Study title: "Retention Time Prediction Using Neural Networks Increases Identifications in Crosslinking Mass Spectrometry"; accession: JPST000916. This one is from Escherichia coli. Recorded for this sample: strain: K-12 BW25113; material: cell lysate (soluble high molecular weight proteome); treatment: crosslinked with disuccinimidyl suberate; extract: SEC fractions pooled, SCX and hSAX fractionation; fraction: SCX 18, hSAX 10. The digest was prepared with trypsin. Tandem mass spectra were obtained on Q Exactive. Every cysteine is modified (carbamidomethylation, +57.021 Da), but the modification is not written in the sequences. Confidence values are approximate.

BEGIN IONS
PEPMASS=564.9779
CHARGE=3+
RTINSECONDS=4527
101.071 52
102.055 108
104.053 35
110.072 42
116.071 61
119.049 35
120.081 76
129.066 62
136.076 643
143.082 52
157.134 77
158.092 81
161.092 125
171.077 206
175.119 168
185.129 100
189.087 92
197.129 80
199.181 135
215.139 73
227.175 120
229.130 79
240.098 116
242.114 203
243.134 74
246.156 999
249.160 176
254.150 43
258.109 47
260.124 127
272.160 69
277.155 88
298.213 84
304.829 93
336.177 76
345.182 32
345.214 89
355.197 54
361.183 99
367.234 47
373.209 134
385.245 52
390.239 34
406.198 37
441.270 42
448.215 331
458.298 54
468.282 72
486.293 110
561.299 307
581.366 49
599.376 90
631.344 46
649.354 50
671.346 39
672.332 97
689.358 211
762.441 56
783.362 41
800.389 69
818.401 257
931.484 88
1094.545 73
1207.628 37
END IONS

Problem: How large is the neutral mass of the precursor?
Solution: It comes to 1691.912 Da, via (m/z − 1.00728) × 3.

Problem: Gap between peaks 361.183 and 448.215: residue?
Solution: The match is serine (S): gap 87.032, residue mass 87.032.

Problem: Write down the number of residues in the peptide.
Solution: It contains 15 residues.

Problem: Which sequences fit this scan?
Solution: TSAILLYLEQLSDAR, probability 0.99

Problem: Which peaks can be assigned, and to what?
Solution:
  101.071 imm Q
  102.055 imm E
  136.076 imm Y
  157.134 int AI-CO
  158.092 y1-NH3
  161.092 a2
  171.077 b2-H2O
  175.119 y1
  185.129 int AI
  189.087 b2
  199.181 int IL-CO
  215.139 int LE-CO
  227.175 int IL
  229.130 y2-NH3
  240.098 int EQ-H2O
  242.114 b3-H2O
  243.134 int LE
  246.156 y2
  249.160 int LY-CO
  254.150 int SAI-H2O
  258.109 int EQ
  260.124 b3
  272.160 int SAI
  277.155 int LY
  298.213 int AIL
  336.177 y6-H2O++
  345.182 y6++
  345.214 a4
  355.197 b4-H2O
  361.183 y3
  373.209 b4
  385.245 int SAIL
  390.239 int LLY
  406.198 int YLE
  448.215 y4
  458.298 a5
  468.282 b5-H2O
  486.293 b5
  561.299 y5
  581.366 b6-H2O
  599.376 b6
  671.346 y6-H2O
  672.332 y6-NH3
  689.358 y6
  762.441 b7
  800.389 y7-H2O
  818.401 y7
  931.484 y8
  1094.545 y9
  1207.628 y10